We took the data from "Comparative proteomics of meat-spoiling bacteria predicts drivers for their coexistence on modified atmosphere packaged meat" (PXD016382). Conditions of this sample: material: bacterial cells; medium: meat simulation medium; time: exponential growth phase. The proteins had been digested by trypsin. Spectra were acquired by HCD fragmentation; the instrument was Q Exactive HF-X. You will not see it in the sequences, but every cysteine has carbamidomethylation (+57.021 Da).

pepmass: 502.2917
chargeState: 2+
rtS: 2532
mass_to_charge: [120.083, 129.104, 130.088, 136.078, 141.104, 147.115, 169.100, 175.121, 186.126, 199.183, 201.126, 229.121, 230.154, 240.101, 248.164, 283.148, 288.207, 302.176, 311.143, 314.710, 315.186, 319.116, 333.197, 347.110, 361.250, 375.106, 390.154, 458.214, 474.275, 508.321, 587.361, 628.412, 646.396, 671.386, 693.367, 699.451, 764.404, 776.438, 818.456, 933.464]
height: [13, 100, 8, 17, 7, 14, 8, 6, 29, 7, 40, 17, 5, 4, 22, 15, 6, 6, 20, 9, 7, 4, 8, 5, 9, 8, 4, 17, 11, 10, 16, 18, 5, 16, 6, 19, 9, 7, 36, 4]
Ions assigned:
imm. F: 120.08
y1-H2O: 129.10
y1-NH3: 130.09
imm. Y: 136.08
y1: 147.12
b2-NH3: 169.10
b2: 186.13
y2-H2O: 230.15
y2: 248.16
b3-H2O: 315.19
b3: 333.20
y3: 361.25
int. FYF: 458.21
y4: 508.32
y5: 671.39
y6: 818.46
Sequence: GKFYFITK [secure]
Modified residues: none; Formula: C51H74N10O11; Explained intensity: 56%; Bonds covered: 6 of 7; Protein: Putative tRNA (cytidine(34)-2'-O)-methyltransferase (trmL, A0A1D2K9R3); Protein positions: 74-81; Residues whose order the peaks leave open: G1-K2